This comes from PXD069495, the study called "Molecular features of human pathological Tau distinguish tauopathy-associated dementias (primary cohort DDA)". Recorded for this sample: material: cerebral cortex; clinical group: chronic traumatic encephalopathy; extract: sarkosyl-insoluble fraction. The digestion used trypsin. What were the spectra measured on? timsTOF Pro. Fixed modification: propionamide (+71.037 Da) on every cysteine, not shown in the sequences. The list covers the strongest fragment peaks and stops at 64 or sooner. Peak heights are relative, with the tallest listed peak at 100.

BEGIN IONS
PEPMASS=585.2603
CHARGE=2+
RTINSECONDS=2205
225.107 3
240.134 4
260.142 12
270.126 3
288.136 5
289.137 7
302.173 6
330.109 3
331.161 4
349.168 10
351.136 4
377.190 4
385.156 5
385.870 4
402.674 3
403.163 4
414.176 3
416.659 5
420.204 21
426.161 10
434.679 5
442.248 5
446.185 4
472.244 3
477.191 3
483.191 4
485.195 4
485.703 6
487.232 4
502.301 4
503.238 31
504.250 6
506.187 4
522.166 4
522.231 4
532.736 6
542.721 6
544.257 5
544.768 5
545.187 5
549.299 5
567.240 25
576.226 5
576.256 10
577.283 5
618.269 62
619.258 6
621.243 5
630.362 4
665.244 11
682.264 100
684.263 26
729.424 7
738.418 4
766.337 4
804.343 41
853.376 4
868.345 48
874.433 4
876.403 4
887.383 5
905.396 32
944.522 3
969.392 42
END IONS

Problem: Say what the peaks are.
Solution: y2 +CR = 349.168; y3 +A = 420.204; y4 +M[+15.9949] = 567.240; y5 +D = 682.264; y6 +W = 868.345; y6^2 = 434.679; y7 +T = 969.392; y7^2 = 485.195; b3 +SLT = 302.173; y4-64 = 503.238; y5-64 = 618.269; y5-17 = 665.244; y6-17^2 = 426.161; y7-64 = 905.396; y8-18^2 = 532.736; precursor-18^2 = 576.256; internal TW-28 = 260.142; internal TW-18 = 270.126; internal TW = 288.136; internal TWD-18 = 385.156; internal TWD = 403.163

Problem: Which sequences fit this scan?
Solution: SLTWDM[+15.9949]ACR [0.99]

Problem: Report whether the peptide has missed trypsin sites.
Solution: No.

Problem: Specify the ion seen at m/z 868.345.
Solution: The ion observed at m/z 868.345 is y6. It represents the last 6 residues (WDMACR), charge 1+.